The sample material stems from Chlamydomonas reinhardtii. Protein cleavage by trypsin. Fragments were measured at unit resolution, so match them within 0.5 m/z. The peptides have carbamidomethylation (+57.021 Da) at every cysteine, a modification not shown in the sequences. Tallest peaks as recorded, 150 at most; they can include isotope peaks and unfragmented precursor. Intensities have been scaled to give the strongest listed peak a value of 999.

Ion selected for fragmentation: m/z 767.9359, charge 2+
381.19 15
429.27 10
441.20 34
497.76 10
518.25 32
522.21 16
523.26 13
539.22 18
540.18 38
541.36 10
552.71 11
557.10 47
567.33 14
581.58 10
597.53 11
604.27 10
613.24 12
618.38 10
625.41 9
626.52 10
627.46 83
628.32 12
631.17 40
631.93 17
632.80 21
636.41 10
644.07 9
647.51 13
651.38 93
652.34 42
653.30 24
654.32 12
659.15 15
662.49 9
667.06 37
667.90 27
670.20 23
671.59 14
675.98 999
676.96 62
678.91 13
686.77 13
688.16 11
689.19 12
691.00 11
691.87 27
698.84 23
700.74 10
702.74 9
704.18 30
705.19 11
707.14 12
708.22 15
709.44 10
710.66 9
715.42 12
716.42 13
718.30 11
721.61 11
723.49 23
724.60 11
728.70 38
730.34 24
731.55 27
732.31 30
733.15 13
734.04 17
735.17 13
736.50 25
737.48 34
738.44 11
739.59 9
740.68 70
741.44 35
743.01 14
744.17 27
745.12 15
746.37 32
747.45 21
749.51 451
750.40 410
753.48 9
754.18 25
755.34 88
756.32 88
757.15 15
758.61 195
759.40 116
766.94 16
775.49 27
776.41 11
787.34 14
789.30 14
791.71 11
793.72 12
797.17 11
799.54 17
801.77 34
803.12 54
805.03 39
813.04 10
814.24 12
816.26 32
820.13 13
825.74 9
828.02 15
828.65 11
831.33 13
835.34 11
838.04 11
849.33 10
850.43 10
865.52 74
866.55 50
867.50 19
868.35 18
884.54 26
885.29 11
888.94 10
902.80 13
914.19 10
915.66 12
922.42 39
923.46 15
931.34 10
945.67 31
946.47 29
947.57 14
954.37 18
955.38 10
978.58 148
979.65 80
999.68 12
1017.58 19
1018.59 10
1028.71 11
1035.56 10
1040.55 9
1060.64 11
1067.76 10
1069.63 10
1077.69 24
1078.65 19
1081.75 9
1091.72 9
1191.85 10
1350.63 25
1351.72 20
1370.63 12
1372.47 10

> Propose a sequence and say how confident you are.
{"AGTNNVLTLPIFFK": "99%"}

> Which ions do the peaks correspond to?
651.38	y5
865.52	y7 +TL
978.58	y8 +L
557.10	b6
670.20	b7 +L
884.54	b9 +TL
746.37	y6-H2O
540.18	b6-NH3
758.61	precursor-H2O²⁺
541.36	b6-NH3 isotope
979.65	y8 isotope

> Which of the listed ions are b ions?
b6, b7 and b9.

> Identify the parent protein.
Uncharacterized protein (CHLRE_02g102050v5, A0A2K3E2D1), residues 730 to 743.

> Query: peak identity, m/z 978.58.
That peak, m/z 978.58, is y8: the last 8 residues (LTLPIFFK), charge 1+.